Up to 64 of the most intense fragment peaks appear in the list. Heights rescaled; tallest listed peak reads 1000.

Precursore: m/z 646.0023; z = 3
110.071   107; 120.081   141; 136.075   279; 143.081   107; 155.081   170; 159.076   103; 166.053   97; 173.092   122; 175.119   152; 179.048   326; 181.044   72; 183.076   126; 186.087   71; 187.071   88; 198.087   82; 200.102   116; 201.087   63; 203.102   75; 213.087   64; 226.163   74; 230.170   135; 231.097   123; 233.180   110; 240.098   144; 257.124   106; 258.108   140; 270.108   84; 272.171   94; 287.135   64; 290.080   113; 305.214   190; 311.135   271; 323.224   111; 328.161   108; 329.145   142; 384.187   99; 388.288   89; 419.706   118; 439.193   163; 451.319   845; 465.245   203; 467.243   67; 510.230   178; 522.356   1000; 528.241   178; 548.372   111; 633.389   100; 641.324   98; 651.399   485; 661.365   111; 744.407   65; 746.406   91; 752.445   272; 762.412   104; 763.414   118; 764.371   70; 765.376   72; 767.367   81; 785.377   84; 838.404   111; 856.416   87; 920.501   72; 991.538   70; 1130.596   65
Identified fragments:
ion	m/z
y1	451.319
y1++	226.163
y2	522.356
y3	651.399
y4	752.445
b2	201.087
b3	329.145
b5	528.241
b6	641.324
b8	785.377
b9	856.416
y3-H2O	633.389
y6-H2O	920.501
y7-H2O	991.538
b2-H2O	183.076
b3-H2O	311.135
b4-H2O	439.193
b5-H2O	510.230
b8-H2O	767.367
b9-H2O	838.404
a2	173.092
internal AA	143.081
internal SA	159.076
internal AD	187.071
internal AQ	200.102
internal TE-CO	203.102
internal TE-H2O	213.087
internal TE	231.097
internal QQ	257.124
internal AAD	258.108
internal GSAA	287.135
internal AQQ	328.161
tag ion	305.214
Hits:
  EAQQALGSAAADATEAK[TMTpro] (prob. 99%)
Modified residues: a TMTpro tag on K17
Monoisotopic mass: 1934.9870 Da
Backbone bonds with an ion: 10 of 16
From protein: Laminin subunit gamma-1 (LAMC1, P11047)
Protein positions: 1407-1423
Order taken from the database: E1-A2, Q4-A5, G7-S8, A10-A13

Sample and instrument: Derived from Homo sapiens. Protease: trypsin. Instrument = Orbitrap Exploris 480; fragmentation = HCD.